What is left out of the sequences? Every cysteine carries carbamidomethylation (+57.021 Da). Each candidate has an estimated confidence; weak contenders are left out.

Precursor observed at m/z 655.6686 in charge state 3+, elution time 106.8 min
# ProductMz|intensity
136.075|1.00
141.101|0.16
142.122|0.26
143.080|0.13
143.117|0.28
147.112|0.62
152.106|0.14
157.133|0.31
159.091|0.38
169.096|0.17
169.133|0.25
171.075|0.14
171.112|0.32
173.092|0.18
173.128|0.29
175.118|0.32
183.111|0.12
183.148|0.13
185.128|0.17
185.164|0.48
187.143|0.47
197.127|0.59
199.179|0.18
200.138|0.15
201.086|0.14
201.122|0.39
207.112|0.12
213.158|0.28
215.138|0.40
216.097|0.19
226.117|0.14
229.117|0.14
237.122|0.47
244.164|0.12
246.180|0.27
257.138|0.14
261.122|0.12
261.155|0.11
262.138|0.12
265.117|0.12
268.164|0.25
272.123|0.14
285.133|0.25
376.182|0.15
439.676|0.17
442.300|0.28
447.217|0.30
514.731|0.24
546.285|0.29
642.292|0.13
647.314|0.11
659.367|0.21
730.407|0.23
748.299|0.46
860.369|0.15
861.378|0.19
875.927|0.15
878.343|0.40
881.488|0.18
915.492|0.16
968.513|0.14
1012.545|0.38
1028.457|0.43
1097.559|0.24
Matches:
1) LTAAEAMQHPYFYPVVK (90%)
Theoretical neutral mass: 1963.9866 Da; Error: -1.3 ppm; Species: Sparus aurata; Measured neutral mass: 1963.984 Da
Peak assignments:
147.112,y1 +K
246.180,y2 +V
173.128,y3++ +V
442.300,y4 +P
915.492,y7 +YFY
1012.545,y8 +P
875.927,y15++
215.138,b2 +LT
197.127,b2-H2O
268.164,b3-H2O
187.143,a2
272.123,AAE internal
136.075,immonium Y

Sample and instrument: Taxon: Sparus aurata. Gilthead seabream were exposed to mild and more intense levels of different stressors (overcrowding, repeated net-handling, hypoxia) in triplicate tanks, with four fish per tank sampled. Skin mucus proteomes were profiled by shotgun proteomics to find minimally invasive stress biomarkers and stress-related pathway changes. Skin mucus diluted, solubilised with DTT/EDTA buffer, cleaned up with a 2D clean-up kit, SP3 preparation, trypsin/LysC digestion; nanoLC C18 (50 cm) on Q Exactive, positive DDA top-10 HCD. Recorded for this sample: material: skin mucus; treatment: hypoxia. Proteolysis was carried out with trypsin. What were the spectra measured on? Q Exactive.